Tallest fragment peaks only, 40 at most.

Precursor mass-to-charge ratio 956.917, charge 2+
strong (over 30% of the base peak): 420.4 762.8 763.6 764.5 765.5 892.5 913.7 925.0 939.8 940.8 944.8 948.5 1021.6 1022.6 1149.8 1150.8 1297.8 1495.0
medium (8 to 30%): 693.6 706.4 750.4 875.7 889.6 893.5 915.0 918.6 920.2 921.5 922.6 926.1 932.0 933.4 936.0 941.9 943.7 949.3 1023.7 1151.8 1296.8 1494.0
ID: (pyro)-QYDLNFKEENNDGSEK
Match confidence: good, 90%
Theoretical neutral mass: 1911.8123 Da | Matched intensity: 31% | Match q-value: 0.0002 | Order not fixed by the main ion series: Q1-D3, L4-N5, K7-E9, N10-D12, G13-K16
Fragment ions: 420.4 -> y4, 1149.8 -> y10, 1296.8 -> y11, 762.8 -> y13(2+), 764.5 -> b6, 1150.8 -> b9, 1494.0 -> b12, 892.5 -> y8 or b7, 1021.6 -> y9 or b8, 765.5 -> b6 isotope, 1151.8 -> b9 isotope

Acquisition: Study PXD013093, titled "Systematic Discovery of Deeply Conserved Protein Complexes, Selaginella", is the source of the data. This sample is of Selaginella moellendorffii origin. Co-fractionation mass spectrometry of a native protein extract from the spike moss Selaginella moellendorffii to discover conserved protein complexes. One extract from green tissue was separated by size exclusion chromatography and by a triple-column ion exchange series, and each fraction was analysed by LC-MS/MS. Proteins were digested with trypsin. The instrument used was Orbitrap Fusion Lumos. MS2 resolution: low (0.5 m/z tolerance).